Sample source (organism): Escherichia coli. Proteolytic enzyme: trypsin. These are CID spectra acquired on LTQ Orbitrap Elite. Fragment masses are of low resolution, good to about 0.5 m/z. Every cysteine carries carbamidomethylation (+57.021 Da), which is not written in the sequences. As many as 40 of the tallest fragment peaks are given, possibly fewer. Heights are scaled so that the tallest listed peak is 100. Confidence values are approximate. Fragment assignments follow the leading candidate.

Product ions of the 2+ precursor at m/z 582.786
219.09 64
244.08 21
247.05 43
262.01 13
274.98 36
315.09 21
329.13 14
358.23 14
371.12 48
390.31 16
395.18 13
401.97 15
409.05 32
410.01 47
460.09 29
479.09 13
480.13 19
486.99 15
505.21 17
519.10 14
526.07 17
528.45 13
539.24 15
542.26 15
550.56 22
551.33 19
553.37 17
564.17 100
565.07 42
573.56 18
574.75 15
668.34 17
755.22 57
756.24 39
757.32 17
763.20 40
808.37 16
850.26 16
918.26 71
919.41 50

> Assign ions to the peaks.
| m/z | ion |
|---|---|
| 274.98 | y2+ |
| 505.21 | y4+ |
| 668.34 | y5+ |
| 755.22 | y6+ |
| 918.26 | y7+ |
| 247.05 | b2+ |
| 410.01 | b3+ |
| 479.09 | b4-H2O+ |
| 219.09 | a2+ |
| 573.56 | precursor-H2O++ |
| 919.41 | y7+ isotope |

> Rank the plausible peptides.
M(ox)VYSYTEKK
Estimated confidence: near certain, 99%
Close rivals: none

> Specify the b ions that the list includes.
b2 and b3.

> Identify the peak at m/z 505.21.
At m/z 505.21 the ion is y4+, which denotes the last 4 residues (TEKK), charge 1+.

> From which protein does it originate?
DNA-directed RNA polymerase subunit beta (rpoB, P0A8V4), residues 1 to 9.